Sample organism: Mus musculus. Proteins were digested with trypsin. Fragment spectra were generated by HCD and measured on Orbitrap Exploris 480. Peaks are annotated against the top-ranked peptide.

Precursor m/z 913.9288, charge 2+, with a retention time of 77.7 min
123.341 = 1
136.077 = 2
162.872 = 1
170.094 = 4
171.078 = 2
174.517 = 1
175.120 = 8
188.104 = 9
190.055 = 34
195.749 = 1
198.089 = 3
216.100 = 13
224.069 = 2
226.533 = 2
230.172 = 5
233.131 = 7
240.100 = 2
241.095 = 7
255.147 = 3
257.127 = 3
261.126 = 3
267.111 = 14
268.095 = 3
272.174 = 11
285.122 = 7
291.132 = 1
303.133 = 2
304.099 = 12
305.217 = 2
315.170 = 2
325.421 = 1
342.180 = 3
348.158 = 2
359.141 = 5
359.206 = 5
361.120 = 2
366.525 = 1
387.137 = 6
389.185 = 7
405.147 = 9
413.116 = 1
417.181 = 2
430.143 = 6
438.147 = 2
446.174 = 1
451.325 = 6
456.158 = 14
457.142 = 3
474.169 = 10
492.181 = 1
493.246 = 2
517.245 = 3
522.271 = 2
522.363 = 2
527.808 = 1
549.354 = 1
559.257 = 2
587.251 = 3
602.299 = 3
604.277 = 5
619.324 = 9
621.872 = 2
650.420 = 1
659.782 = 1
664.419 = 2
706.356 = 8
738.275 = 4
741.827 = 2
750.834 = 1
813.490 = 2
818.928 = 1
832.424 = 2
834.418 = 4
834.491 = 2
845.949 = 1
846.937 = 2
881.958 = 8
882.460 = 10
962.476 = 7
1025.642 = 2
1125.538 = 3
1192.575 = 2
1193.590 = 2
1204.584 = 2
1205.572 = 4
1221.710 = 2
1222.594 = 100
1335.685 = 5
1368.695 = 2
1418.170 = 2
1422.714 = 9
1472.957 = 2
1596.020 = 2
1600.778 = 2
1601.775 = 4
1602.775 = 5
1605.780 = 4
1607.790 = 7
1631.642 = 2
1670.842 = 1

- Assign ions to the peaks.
  136.077	Imm-Y
175.120	y1
188.104	NT-28 internal
190.055	b1
198.089	NT-18 internal
216.100	NT internal
233.131	PY-28 internal
240.100	b2-64
255.147	y2-17
257.127	QQ internal
261.126	PY internal
272.174	y2
285.122	NTS-18 internal
303.133	NTS internal
304.099	b2
342.180	y3-17
348.158	SPY internal
359.206	y3
387.137	b3-18
389.185	PYQ internal
405.147	b3
474.169	b4-18
492.181	b4
517.245	PYQQ internal
522.271	y4
587.251	b5-18
602.299	y5-17
604.277	PYQQS internal
619.324	y5
706.356	y6
834.418	y7
962.476	y8
1125.538	y9
1204.584	y10-18
1205.572	y10-17
1222.594	y10
1335.685	y11
1422.714	y12

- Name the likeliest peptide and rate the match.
  (+42.01)-M(+15.99)NTSIPYQQSPYSPR
Posterior probability: 99%

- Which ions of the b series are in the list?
  b1, b2, b3 and b4.

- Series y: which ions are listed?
  y1, y2, y3, y4, y5, y6, y7, y8, y9, y10, y11 and y12.

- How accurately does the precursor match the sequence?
  m/z (calc) = 913.9225; error = +6.9 ppm.